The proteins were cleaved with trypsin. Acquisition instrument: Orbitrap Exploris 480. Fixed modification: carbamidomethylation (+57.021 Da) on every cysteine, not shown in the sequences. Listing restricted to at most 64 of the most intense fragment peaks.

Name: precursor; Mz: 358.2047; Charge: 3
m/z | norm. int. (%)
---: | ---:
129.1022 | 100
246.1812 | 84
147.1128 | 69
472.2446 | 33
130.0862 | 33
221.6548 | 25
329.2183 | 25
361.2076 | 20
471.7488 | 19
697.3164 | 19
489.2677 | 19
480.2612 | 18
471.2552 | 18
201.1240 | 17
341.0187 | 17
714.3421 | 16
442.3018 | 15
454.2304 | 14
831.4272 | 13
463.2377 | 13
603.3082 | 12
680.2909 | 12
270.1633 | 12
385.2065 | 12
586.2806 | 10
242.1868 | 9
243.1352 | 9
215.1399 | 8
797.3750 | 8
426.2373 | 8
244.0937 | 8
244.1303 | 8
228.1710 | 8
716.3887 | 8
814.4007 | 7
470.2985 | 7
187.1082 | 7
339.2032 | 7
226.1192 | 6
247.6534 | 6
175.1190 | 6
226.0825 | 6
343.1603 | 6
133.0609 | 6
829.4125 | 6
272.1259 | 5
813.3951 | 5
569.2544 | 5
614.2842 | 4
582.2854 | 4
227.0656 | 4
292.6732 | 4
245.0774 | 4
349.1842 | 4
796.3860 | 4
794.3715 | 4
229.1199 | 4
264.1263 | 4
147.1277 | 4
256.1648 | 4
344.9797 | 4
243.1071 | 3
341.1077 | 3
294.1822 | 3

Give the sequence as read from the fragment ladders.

Converting the precursor at m/z 358.2047 (3+) to neutral mass gives 1071.592 Da.

y ions read from the C-terminal end; the starting point is water plus a proton (19.018):
y1 147.1128: +128.0950 = K
y2 246.1812: +99.0684 = V
y3 361.2076: +115.0264 = D
y4 489.2677: +128.0601 = Q
y5 603.3082: +114.0405 = N
y6 716.3887: +113.0805 = L/I
y7 831.4272: +115.0385 = D
Between the last y ion and the whole peptide (MH+): 241.17 = a mass that would fit K + L/I

b series from the N-terminal end, starting value H+ (1.007):
b2 242.1868: +241.1795 = a mass that would fit K + L/I
b4 470.2985: +228.1117 = a mass that would fit D + L/I, or E + V, or M + P

Partial sequence: {241.1795}DLNQDVK. L is written for L/I.

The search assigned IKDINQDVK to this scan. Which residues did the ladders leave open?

Gap 241.1795 -> IK (241.179)
The peptide's calculated mass is 1071.592 Da.

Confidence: very strong
Marked peaks: y1-H2O+ at 129.1022, y2+ at 246.1812, y1+ at 147.1128, y4-NH3+ at 472.2446, y1-NH3+ at 130.0862, a3+ at 329.2183, y3+ at 361.2076, y8-NH3++ at 471.7488, y4+ at 489.2677, y8++ at 480.2612, y4-H2O+ at 471.2552, internal DI-CO at 201.1240, a4+ at 442.3018, y7+ at 831.4272, y5+ at 603.3082, y5-NH3+ at 586.2806, b2+ at 242.1868, internal QD at 244.0937, internal KD at 244.1303, y2-H2O+ at 228.1710, y6+ at 716.3887, y7-NH3+ at 814.4007, b4+ at 470.2985, b3-H2O+ at 339.2032, internal DIN at 343.1603, b5++ at 292.6732, internal DI at 229.1199, internal NQ at 243.1071